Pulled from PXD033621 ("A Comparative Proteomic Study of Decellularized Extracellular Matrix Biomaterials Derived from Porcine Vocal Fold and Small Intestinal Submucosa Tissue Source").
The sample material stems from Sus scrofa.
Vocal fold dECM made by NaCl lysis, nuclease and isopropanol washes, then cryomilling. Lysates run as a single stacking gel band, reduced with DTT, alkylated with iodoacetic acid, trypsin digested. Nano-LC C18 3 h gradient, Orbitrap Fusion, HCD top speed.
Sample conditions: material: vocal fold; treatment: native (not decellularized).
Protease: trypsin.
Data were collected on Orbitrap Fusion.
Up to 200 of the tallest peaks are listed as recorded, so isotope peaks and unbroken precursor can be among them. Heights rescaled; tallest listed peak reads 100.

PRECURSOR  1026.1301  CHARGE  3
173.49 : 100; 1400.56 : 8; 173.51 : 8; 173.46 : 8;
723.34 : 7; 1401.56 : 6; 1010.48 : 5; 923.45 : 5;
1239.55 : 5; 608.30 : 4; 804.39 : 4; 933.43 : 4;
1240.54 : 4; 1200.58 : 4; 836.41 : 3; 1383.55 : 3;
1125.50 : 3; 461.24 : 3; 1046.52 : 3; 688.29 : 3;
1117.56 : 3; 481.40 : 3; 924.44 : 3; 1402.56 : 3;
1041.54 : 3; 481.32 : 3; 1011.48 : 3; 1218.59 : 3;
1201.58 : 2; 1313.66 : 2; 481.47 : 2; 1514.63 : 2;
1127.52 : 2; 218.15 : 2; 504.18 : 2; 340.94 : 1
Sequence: AGQYDGLVELATIC[Carboxymethyl]ALC[Carboxymethyl]NDSSLDFNEAK - firm
Mods: carboxymethylation on C14 and carboxymethylation on C17 | Elemental formula: C130H202N32O50S2 | Monoisotopic mass: 3075.3689 Da | Error: -0.1 ppm | Matched intensity: 38% | Observed mass: 3075.368 Da
Interpreted peaks: y_2 218.15, y_4 461.24, y_5 608.30, y_6 723.34, y_7 836.41, y_8 923.45, y_9 1010.48, y_10 1125.50, y_11 1239.55, y_12 1400.56, b_8 804.39, b_9 933.43, b_10 1046.52, b_11 1117.56, b_12 1218.59, b_7-NH3 688.29, b_12-H2O 1200.58, y_9 13C 1011.48, b_12-H2O 13C 1201.58, y_11 13C 1240.54, y_12 13C 1401.56, y_12 13C2 1402.56